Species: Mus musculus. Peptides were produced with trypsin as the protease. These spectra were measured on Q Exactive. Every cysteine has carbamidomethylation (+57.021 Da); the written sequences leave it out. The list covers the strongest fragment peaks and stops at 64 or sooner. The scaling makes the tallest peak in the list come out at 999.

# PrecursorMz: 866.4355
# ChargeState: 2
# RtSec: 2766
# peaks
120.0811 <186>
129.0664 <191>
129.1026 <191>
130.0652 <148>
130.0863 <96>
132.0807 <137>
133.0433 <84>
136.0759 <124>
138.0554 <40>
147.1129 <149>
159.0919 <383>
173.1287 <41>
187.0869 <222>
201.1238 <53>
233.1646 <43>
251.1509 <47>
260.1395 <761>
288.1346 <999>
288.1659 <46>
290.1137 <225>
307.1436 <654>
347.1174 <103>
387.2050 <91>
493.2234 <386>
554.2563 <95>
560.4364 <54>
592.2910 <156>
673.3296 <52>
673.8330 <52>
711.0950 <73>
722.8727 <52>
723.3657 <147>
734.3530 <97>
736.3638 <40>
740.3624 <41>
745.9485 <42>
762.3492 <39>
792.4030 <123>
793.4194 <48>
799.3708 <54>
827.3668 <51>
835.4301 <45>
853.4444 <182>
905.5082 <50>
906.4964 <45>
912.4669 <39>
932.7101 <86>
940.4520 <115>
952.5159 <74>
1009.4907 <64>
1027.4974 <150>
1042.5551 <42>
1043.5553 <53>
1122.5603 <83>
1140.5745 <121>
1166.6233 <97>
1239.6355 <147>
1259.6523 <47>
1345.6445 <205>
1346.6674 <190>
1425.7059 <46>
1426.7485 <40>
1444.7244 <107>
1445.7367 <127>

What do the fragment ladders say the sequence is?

Precursor: m/z 866.4355; charge: 2+; neutral mass: 1730.856 Da.

y ions in order from the C-terminus, measured from water plus a proton (19.018):
y1 147.1129: +128.0951 = K
y2 307.1436: +160.0307 = C(+57.02)
y3 493.2234: +186.0798 = W
y4 592.2910: +99.0676 = V
y6 792.4030: +200.1120 = maybe L/I + S, or T + V; order not shown
y8 1042.5551: +250.1521 = maybe H + L/I; order not shown
y? 1345.6445: +303.0894 = unidentified residues
y? 1444.7244: +99.0799 = V
What is left from the last y ion to MH+: 287.14 = maybe M + R, or T + W; order not shown

Here is the b series, read from the N-terminus and starting from a proton (1.007):
b2 288.1346: +287.1273 = maybe M + R, or T + W; order not shown
b3 387.2050: +99.0704 = V
b? 827.3668: +440.1618 = unidentified residues
b? 940.4520: +113.0852 = L/I
b? 1027.4974: +87.0454 = S
b? 1140.5745: +113.0771 = L/I
b? 1239.6355: +99.0610 = V
b? 1425.7059: +186.0704 = W
Mass difference, last b ion to MH+ minus H2O: 288.15 = unidentified residues

The complement of y 1042.5551 lies 137.05 from b 827.3668: H

Sequence with mass gaps: [gap 287.1273]V[gap 303.0894]HLSLVWCK. Any L could be I.

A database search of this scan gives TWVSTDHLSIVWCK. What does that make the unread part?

287.1273 Da is TW, whose residues add up to 287.127.
303.0894 Da is STD, whose residues add up to 303.107.
Its calculated mass is 1730.845 Da, and the precursor gives 1730.856.

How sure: near certain
Peak labels: {"y1 +K": 147.1129, "y2 +C": 307.1436, "y3 +W": 493.2234, "y4 +V": 592.2910, "y6 +SI": 792.4030, "y7 +L": 905.5082, "y8 +H": 1042.5551, "y11 +STD": 1345.6445, "y11++": 673.3296, "y12 +V": 1444.7244, "y12++": 722.8727, "b2 +TW": 288.1346, "b3 +V": 387.2050, "b7": 827.3668, "b8 +L": 940.4520, "b9 +S": 1027.4974, "b10 +I": 1140.5745, "b11 +V": 1239.6355, "b12 +W": 1425.7059, "y1-H2O": 129.1026, "y1-NH3": 130.0863, "y2-NH3": 290.1137, "b9-H2O": 1009.4907, "b10-H2O": 1122.5603, "a2": 260.1395, "a7": 799.3708, "LS-CO internal": 173.1287, "LS internal": 201.1238, "HL internal": 251.1509, "WC internal": 347.1174, "imm C(cam)": 133.0433, "imm W": 159.0919, "y11++ M+1": 673.8330, "y8 M+1": 1043.5553, "y12 M+1": 1445.7367}